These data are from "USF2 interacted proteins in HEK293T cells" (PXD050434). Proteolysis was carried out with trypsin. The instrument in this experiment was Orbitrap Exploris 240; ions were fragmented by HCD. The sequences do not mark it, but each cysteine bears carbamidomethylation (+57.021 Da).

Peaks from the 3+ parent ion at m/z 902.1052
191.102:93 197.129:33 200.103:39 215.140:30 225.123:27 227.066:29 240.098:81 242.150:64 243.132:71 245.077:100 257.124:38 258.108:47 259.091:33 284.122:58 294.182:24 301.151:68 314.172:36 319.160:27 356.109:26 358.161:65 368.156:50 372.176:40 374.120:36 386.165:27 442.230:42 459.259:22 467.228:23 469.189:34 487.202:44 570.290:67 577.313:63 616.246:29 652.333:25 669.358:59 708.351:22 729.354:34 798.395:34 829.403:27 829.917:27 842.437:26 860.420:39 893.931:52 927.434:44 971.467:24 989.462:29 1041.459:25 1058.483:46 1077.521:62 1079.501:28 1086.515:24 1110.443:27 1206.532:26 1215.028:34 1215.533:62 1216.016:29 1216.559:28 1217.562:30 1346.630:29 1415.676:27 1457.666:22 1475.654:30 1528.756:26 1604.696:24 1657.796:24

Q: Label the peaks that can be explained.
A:
191.102,y2
319.160,y3
314.172,b3
442.230,b4
570.290,b5
669.358,b6
798.395,b7
927.434,b8
1058.483,b9
1415.676,b12
708.351,b12²⁺
1528.756,b13
1657.796,b14
829.403,b14²⁺
893.931,b15²⁺
301.151,y3-H2O
652.333,b6-NH3
1041.459,b9-NH3
356.109,internal EDE-H2O
358.161,internal VEE
368.156,internal EQQ-H2O
372.176,internal LEE
374.120,internal EDE
386.165,internal EQQ
487.202,internal ELED

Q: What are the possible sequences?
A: ALEQQVEEMKTQLEELEDELQAT (very strong)

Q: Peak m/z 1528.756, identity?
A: The identity of the m/z 1528.756 peak is b13: the first 13 residues (ALEQQVEEMKTQL), charge 1+.

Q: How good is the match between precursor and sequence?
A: m/z calculated: 902.1005. Resulting error: +5.2 ppm.

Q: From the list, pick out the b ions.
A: b3, b4, b5, b6, b7, b8, b9, b12, b13, b14 and b15.